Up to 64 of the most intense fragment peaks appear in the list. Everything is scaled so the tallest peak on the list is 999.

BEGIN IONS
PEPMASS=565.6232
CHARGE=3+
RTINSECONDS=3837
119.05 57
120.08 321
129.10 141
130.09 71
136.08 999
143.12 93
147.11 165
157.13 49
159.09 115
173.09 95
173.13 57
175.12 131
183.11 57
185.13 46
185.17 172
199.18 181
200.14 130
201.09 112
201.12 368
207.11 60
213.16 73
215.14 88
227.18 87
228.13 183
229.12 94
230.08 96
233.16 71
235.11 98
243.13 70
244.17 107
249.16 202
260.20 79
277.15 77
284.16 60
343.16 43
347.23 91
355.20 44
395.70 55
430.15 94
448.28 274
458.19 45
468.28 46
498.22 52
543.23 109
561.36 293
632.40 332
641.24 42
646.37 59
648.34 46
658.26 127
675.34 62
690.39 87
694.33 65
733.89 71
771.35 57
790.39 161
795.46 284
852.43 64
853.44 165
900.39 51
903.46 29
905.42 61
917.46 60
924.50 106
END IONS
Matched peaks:
m/z 147.11: y1 +K
m/z 260.20: y2 +I
m/z 347.23: y3 +S
m/z 448.28: y4 +T
m/z 561.36: y5 +I
m/z 632.40: y6 +A
m/z 795.46: y7 +Y
m/z 924.50: y8 +E
m/z 201.09: b2 +AE
m/z 430.15: b4 +DN
m/z 543.23: b5 +I
m/z 658.26: b6 +D
m/z 771.35: b7 +L
m/z 900.39: b8 +E
m/z 129.10: y1-H2O
m/z 130.09: y1-NH3
m/z 641.24: b6-NH3
m/z 173.09: a2
m/z 157.13: internal AI-CO
m/z 173.13: internal SI-CO
m/z 183.11: internal SI-H2O
m/z 185.13: internal AI
m/z 200.14: internal NI-CO
m/z 201.12: internal SI
m/z 207.11: internal YA-CO
m/z 215.14: internal IT
m/z 228.13: internal NI
m/z 229.12: internal ID
m/z 230.08: internal DN
m/z 235.11: internal YA
m/z 243.13: internal LE
m/z 343.16: internal DNI
m/z 458.19: internal DNID
m/z 136.08: imm(Y)
Peptide candidates: {"AEDNIDLEYAITSIK": "very high"}
Theoretical neutral mass: 1693.8410 Da
Bond coverage: 12 of 14
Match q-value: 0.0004
Protein's organism: Psylliodes chrysocephalus
Order not shown by the fragments: A1-E2, D3-N4

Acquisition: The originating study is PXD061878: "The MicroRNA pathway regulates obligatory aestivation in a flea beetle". Source organism: Psylliodes chrysocephalus. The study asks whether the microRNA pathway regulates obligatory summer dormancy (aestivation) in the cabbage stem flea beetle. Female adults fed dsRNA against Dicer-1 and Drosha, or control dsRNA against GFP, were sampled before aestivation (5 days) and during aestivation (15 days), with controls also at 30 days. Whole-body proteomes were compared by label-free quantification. The sample: material: whole body, adult females (pool of 4). Proteolysis was carried out with trypsin. The peptide ions were fragmented by HCD; the mass spectrometer was Q Exactive.